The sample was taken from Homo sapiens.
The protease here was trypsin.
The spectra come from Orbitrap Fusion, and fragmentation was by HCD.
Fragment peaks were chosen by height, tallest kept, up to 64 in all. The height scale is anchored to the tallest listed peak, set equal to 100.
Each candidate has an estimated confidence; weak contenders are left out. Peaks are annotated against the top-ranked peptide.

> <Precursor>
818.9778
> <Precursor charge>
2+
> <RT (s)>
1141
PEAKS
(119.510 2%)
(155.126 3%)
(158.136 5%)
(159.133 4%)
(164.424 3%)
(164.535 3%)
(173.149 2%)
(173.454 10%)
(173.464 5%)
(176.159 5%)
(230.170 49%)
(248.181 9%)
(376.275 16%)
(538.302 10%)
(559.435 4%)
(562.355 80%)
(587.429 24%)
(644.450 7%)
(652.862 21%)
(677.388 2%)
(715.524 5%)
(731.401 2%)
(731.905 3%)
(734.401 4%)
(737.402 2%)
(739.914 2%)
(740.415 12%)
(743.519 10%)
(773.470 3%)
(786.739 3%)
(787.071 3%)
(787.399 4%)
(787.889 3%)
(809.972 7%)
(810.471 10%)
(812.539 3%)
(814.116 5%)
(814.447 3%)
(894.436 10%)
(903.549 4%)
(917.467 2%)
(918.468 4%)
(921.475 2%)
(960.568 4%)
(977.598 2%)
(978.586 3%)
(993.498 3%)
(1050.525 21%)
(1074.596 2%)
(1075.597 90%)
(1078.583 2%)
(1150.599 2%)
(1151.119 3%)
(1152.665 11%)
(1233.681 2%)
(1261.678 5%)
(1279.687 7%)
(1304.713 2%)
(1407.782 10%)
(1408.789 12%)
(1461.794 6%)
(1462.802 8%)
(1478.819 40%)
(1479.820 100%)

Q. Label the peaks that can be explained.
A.
- 376.275: y1 +K(tmt)
- 562.355: y2 +W
- 677.388: y3 +D
- 734.401: y4 +G
- 894.436: y5 +C(cam)
- 993.498: y6 +V
- 1050.525: y7 +G
- 587.429: b1 +(tmt)-K(tmt)
- 644.450: b2 +G
- 743.519: b3 +V
- 903.549: b4 +C(cam)
- 960.568: b5 +G
- 1075.597: b6 +D
- 538.302: b6^2
- 1261.678: b7 +W
- 559.435: a1
- 715.524: a3
- 1233.681: a7
- 809.972: precursor-H2O^2
- 810.471: precursor-NH3^2
- 230.170: whole tag

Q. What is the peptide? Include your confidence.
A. (tmt)-K(tmt)GVC(cam)GDWK(tmt) - near certain, 99%

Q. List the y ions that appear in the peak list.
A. y1, y2, y3, y4, y5, y6 and y7.

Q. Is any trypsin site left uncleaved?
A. 1 found, after K1.

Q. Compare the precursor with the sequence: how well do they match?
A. Error in ppm: +2.1 (calculated m/z 818.9760).

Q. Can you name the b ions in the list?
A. b1, b2, b3, b4, b5, b6 and b7.